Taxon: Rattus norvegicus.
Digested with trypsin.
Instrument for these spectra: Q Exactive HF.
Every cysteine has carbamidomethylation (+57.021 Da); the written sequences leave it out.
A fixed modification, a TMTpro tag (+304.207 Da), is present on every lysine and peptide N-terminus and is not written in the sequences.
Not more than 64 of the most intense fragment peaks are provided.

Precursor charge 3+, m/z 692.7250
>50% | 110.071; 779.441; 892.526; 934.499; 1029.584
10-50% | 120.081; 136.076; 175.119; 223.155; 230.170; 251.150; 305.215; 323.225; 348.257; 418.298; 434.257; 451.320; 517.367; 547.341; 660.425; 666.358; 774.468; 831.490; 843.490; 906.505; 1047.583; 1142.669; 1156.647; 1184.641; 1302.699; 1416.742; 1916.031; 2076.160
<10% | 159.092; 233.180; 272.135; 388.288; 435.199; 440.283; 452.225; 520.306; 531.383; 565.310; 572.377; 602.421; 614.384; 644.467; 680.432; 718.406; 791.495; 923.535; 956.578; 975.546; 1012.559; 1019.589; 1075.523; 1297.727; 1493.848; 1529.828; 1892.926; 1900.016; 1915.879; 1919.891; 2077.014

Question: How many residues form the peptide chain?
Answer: 14 residues in total.

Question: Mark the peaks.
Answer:
imm H: 110.071
imm Y: 136.076
y1: 175.119
int. LH-CO: 223.155
int. LH: 251.150
y2-NH3: 272.135
intact tag: 305.215
b1: 434.257
y3-NH3: 435.199
y3: 452.225
b2: 547.341
y4: 565.310
b3: 660.425
y5: 666.358
b4: 774.468
y6: 779.441
y7: 892.526
a5: 906.505
b5: 934.499
y8-NH3: 1012.559
a6: 1019.589
y8: 1029.584
b6: 1047.583
y9: 1142.669
a7: 1156.647
b7: 1184.641
b8: 1297.727
y10: 1302.699
y11: 1416.742
b10-H2O: 1493.848
y12: 1529.828
parent: 2076.160

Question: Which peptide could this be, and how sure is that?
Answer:
#1 Q(deam)LLNCLHIITLYNR: 99%

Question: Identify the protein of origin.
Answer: Glycogen phosphorylase, muscle form (Pygm, P09812), residues 577 to 590 (shared; other genes: 1).

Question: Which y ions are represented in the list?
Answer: y1, y3, y4, y5, y6, y7, y8, y9, y10, y11 and y12.

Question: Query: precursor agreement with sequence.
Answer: Since the calculated m/z is 692.7247, the error works out to +0.5 ppm.

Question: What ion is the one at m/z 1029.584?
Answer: m/z 1029.584 corresponds to y8, i.e. the last 8 residues (HIITLYNR), charge 1+.